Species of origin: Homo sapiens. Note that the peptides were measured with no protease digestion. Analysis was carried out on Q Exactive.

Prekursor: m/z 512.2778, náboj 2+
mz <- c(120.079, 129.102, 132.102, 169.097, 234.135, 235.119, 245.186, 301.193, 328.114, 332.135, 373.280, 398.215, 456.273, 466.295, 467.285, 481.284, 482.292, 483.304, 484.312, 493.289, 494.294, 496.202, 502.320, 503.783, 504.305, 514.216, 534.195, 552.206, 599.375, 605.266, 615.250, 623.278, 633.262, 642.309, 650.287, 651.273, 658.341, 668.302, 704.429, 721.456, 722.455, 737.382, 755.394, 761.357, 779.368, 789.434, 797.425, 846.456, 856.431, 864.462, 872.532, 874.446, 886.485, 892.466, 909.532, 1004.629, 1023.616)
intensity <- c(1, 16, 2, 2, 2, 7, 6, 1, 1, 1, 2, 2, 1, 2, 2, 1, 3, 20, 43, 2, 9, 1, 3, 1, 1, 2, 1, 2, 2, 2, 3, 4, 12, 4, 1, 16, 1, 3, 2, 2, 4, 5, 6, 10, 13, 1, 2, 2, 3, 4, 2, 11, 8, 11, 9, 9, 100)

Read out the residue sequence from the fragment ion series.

The precursor at m/z 512.2778, charge 2+, has a neutral mass of 1022.541 Da.

From the C-terminus, the y series, with water plus one proton (19.018) as its origin:
y1 132.102: +113.084 = L/I
y2 245.186: +113.084 = L/I
y3 373.280: +128.094 = K
y? 789.434: +416.154 = a gap of unknown composition
y? 886.485: +97.051 = P
Intact peptide (MH+) less the final y ion: 137.06 = H

b series, N-terminal residue first, counted from a proton (1.007):
b2 235.119: +234.112 = possibly A + Y, or F + S, or H + P
b? 552.206: +317.087 = a gap of unknown composition
b? 651.273: +99.067 = V
b? 779.368: +128.095 = K
From the last b ion up to MH+ less water: 226.17 = a gap consistent with L/I + L/I

So far the sequence reads HP[317.087]VKLL, with masses in place of the unread parts. L = Leu or Ile.

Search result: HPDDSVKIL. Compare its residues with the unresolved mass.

317.087 = DDS (calculated 317.086)
The whole peptide comes to 1022.540 Da, against 1022.541 measured.

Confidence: 0.99
Fragment matches:
132.102: y1+
245.186: y2+
373.280: y3+
789.434: y7+
886.485: y8+
235.119: b2+
552.206: b5+
651.273: b6+
779.368: b7+
332.135: b3-H2O+
534.195: b5-H2O+
633.262: b6-H2O+
761.357: b7-H2O+
874.446: b8-H2O+
623.278: a6+
328.114: int. PDD
514.216: int. PDDSV
642.309: int. PDDSVK